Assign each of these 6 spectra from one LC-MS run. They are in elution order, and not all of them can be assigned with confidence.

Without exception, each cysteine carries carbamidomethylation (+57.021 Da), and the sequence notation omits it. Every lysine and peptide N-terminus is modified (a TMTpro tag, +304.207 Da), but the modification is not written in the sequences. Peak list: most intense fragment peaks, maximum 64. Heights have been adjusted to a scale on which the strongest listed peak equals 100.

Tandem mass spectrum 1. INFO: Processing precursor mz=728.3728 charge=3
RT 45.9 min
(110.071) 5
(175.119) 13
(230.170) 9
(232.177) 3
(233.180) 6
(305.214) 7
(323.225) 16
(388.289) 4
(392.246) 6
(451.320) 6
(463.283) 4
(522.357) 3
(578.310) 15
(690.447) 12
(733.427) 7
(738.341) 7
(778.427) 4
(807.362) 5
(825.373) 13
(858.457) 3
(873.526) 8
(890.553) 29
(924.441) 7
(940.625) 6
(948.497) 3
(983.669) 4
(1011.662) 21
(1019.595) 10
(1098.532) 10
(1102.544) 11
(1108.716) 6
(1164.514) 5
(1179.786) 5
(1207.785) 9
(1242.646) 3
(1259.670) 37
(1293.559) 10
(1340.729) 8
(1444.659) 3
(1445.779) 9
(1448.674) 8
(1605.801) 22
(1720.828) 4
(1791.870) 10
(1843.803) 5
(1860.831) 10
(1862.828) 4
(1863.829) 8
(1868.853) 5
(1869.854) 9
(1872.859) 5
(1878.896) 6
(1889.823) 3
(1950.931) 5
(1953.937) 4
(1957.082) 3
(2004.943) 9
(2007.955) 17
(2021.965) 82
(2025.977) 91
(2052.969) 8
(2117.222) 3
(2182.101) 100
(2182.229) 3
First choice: SADCSVEE[Dehydrated]EPWKR (prob. 45%); or SADCSVE[Dehydrated]EEPWKR (prob. 40%)
Peak labels for the first candidate:
m/z 175.119: y1
m/z 305.214: whole tag
m/z 392.246: b1
m/z 463.283: b2
m/z 578.310: b3
m/z 738.341: b4
m/z 807.362: b5-H2O
m/z 825.373: b5
m/z 873.526: y4-NH3
m/z 890.553: y4
m/z 924.441: b6
m/z 1019.595: y5
m/z 1164.514: b8
m/z 1242.646: y7-NH3
m/z 1259.670: y7
m/z 1293.559: b9
m/z 1340.729: y8-H2O
m/z 1445.779: y9
m/z 1605.801: y10
m/z 1720.828: y11
m/z 1791.870: y12

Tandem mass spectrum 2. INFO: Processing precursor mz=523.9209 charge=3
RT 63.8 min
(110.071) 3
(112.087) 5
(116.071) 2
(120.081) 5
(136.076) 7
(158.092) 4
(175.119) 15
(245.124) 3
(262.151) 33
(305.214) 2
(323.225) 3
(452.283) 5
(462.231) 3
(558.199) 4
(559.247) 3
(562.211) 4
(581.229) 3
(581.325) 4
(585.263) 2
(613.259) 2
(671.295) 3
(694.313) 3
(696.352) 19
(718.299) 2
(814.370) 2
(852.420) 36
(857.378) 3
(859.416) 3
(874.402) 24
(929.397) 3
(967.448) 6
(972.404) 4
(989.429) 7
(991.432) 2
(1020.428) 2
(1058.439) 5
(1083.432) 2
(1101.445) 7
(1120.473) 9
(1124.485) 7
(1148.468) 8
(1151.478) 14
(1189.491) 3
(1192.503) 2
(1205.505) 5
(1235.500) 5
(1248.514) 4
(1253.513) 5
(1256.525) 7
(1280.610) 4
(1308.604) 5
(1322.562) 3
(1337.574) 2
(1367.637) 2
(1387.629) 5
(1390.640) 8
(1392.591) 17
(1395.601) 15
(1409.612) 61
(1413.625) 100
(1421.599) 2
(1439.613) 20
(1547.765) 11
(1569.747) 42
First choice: none found

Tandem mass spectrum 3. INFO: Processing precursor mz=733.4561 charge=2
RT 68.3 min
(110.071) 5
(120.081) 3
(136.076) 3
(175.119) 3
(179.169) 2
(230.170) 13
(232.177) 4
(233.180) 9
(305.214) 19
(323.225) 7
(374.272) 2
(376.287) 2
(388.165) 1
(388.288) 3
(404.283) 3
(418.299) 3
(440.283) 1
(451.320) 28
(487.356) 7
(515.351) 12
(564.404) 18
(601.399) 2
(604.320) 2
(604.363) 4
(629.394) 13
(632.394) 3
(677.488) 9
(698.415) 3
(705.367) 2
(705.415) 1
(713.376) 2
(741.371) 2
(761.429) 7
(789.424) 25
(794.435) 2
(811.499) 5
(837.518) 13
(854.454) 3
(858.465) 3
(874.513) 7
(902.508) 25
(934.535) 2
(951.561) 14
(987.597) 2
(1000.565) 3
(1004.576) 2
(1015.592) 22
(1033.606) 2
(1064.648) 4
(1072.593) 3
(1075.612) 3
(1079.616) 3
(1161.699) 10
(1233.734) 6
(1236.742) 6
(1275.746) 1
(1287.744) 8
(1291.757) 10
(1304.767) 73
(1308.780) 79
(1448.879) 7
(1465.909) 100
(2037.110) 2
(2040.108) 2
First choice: PLNCIIK (prob. 98%)
Peak labels:
m/z 305.214: whole tag
m/z 374.272: a1
m/z 388.165: LNC internal
m/z 451.320: y1
m/z 487.356: a2
m/z 515.351: b2
m/z 564.404: y2
m/z 601.399: a3
m/z 629.394: b3
m/z 677.488: y3
m/z 761.429: a4
m/z 789.424: b4
m/z 837.518: y4
m/z 874.513: a5
m/z 902.508: b5
m/z 934.535: y5-NH3
m/z 951.561: y5
m/z 987.597: a6
m/z 1015.592: b6
m/z 1064.648: y6
m/z 1465.909: prec

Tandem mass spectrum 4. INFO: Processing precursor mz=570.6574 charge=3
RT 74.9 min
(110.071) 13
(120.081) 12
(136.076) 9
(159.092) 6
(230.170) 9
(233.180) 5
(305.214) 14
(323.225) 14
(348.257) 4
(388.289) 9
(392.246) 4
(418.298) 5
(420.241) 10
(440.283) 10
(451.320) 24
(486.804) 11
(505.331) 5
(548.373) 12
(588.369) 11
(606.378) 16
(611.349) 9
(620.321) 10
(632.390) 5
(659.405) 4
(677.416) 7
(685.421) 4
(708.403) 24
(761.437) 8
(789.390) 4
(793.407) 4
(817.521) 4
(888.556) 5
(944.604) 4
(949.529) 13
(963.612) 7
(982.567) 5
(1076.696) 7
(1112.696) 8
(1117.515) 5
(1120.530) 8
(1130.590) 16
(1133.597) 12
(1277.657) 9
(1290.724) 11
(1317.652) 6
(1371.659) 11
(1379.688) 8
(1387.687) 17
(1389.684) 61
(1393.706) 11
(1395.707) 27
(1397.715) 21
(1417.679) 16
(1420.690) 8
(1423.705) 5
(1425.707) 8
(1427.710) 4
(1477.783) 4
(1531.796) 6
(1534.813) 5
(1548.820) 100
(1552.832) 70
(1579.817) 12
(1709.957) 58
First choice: unassigned

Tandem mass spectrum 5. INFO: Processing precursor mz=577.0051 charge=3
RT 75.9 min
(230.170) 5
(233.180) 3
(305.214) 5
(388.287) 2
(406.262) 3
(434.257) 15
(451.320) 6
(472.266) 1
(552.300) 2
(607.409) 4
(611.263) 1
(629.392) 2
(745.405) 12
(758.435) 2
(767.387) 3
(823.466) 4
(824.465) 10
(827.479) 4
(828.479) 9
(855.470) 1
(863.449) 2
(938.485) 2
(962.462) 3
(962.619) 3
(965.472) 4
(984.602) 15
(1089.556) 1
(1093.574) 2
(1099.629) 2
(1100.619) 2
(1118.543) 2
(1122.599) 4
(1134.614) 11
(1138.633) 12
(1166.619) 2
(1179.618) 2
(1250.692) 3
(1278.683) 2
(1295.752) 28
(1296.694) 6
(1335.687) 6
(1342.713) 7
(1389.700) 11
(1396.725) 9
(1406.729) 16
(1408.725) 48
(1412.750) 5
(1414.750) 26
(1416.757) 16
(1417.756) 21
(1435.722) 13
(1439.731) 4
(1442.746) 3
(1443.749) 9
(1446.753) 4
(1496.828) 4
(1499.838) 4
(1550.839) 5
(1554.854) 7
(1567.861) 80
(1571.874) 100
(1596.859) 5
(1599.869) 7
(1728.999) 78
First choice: EPVDIIEGVK + a sodium ion in place of a proton (+21.982 Da) (site open) (prob. 40%)
Peak labels:
m/z 305.214: whole tag
m/z 406.262: a1
m/z 434.257: b1
m/z 451.320: y1
m/z 607.409: y3
m/z 745.405: b4
m/z 758.435: y4
m/z 984.602: y6
m/z 1099.629: y7
m/z 1122.599: b7
m/z 1179.618: b8
m/z 1250.692: a9
m/z 1278.683: b9
m/z 1295.752: y9
m/z 1728.999: prec

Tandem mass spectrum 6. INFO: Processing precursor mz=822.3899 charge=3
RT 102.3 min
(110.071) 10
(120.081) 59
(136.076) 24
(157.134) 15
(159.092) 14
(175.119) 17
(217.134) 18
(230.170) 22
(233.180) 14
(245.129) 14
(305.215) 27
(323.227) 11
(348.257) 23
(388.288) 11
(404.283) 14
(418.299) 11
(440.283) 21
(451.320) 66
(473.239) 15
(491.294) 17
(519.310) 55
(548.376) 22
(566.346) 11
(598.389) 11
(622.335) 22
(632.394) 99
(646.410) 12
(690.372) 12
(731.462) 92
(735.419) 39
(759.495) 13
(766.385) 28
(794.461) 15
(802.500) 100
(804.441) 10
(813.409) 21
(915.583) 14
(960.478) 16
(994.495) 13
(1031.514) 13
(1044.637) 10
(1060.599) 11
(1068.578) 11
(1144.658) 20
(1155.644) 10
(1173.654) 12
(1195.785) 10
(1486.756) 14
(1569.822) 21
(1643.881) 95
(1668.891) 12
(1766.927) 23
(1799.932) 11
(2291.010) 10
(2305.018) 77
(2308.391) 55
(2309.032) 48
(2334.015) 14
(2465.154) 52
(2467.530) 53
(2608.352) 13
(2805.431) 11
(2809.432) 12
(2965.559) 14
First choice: LMWAFSMYDLDGNGYISR plus a sodium ion in place of a proton (+21.982 Da), site not determined (prob. 40%)
Peak labels:
m/z 120.081: imm F
m/z 136.076: imm Y
m/z 159.092: imm W
m/z 175.119: y1
m/z 305.215: whole tag
m/z 418.299: b1
m/z 735.419: b3
m/z 766.385: y7
m/z 994.495: y9
m/z 2465.154: prec

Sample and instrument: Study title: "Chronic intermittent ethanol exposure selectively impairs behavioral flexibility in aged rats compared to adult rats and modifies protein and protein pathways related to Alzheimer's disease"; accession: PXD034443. The material is from Rattus norvegicus. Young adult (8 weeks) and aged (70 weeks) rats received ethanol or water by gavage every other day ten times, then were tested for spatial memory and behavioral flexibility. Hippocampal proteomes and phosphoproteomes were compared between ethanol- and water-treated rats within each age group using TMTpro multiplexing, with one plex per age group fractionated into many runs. Proteins were cut into peptides with trypsin. MS/MS acquired on Q Exactive HF.